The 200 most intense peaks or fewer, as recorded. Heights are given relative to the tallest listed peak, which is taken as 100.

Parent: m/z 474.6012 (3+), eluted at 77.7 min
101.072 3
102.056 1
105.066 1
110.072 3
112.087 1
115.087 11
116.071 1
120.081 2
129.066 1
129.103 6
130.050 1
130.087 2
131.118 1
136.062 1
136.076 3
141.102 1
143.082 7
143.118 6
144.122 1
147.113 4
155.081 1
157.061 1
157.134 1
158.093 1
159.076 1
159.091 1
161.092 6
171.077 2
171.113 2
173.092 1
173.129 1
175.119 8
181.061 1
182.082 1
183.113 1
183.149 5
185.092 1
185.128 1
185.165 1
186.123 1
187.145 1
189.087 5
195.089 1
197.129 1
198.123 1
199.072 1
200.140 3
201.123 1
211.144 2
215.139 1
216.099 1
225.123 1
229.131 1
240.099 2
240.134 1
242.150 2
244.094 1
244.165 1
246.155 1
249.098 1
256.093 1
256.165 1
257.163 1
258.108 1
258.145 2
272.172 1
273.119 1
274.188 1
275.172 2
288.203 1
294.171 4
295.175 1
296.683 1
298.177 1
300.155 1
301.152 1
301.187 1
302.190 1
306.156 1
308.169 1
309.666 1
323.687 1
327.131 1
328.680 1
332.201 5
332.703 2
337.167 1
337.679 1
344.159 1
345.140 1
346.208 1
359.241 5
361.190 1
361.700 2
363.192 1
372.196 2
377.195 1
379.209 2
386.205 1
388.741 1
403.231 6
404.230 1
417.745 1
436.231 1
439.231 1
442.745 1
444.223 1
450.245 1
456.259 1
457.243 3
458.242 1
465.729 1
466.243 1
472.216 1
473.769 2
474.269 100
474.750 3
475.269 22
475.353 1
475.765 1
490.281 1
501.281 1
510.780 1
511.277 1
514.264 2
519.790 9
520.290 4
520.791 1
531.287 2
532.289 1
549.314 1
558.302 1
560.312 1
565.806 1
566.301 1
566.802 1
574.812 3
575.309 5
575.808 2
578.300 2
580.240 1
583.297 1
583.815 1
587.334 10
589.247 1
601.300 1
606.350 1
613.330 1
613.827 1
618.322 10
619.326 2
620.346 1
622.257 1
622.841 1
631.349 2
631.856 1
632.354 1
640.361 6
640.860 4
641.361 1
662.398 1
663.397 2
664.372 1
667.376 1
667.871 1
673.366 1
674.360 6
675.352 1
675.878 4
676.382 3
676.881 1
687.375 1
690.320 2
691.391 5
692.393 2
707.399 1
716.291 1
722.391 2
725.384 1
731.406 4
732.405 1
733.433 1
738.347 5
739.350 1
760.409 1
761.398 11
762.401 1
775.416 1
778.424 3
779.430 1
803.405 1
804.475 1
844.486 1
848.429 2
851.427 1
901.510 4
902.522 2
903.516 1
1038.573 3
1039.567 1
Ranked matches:
1. AALQHGLLSQGAQK (secure)
Formula: C61H104N20O19; Calculated monoisotopic mass: 1420.7787 Da; Error: +2.2 ppm; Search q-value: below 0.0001; Precursor neutral mass: 1420.782 Da; Order taken from the database: none
Peak annotations: 101.072 (imm. Q) | 110.072 (imm. H) | 115.087 (a2) | 129.066 (internal-GA) | 129.103 (y1-18) | 130.087 (y1-17) | 143.082 (b2) | 143.118 (internal-GL-28) | 144.122 (internal-GL-28 iso1) | 147.113 (y1) | 157.134 (internal-AL-28) | 171.113 (internal-GL) | 173.129 (internal-LS-28) | 183.113 (internal-LS-18) | 185.128 (internal-AL) | 195.089 (internal-HG) | 201.123 (internal-LS) | 216.099 (internal-SQ) | 242.150 (internal-LQ) | 256.165 (b3) | 257.163 (y2-18) | 258.145 (y2-17) | 273.119 (internal-SQG) | 275.172 (y2) | 301.152 (y6-17^2) | 308.169 (internal-HGL) | 309.666 (y6^2) | 344.159 (internal-SQGA) | 346.208 (y3) | 379.209 (internal-LQH) | 386.205 (y4-17) | 403.231 (y4) | 436.231 (internal-LQHG) | 442.745 (y9-17^2) | 450.245 (internal-ALQH) | 501.281 (b10-18^2) | 510.780 (y10-18^2) | 511.277 (y10-17^2) | 514.264 (y5-17) | 519.790 (y10^2) | 520.290 (y10^2 iso1) | 520.791 (y10^2 iso2) | 531.287 (y5) | 532.289 (y5 iso1) | 565.806 (b12-17^2) | 574.812 (y11-18^2) | 575.309 (y11-17^2) | 575.808 (y11-17^2 iso1) | 578.300 (b6) | 583.815 (y11^2) | 601.300 (y6-17) | 618.322 (y6) | 619.326 (y6 iso1) | 631.349 (y12-18^2) | 631.856 (y12-18^2 iso1) | 640.361 (y12^2) | 640.860 (y12^2 iso1) | 641.361 (y12^2 iso2) | 663.397 (a7) | 674.360 (b7-17) | 675.878 (y13^2) | 676.382 (y13^2 iso1) | 676.881 (y13^2 iso2) | 691.391 (b7) | 692.393 (b7 iso1) | 731.406 (y7) | 732.405 (y7 iso1) | 804.475 (b8) | 844.486 (y8) | 901.510 (y9) | 1038.573 (y10)
Another precursor seems to contribute: TSSSPLAMR, charge 2, m/z 475.24; its peaks: 175.119 (y1) | 189.087 (b2) | 377.195 (y3) | 490.281 (y4) | 587.334 (y5) | 761.398 (y7) | 848.429 (y8)

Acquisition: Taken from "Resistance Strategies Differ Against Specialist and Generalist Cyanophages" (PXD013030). Digestion protease: trypsin. Fragmentation was carried out by HCD, with Q Exactive as the instrument.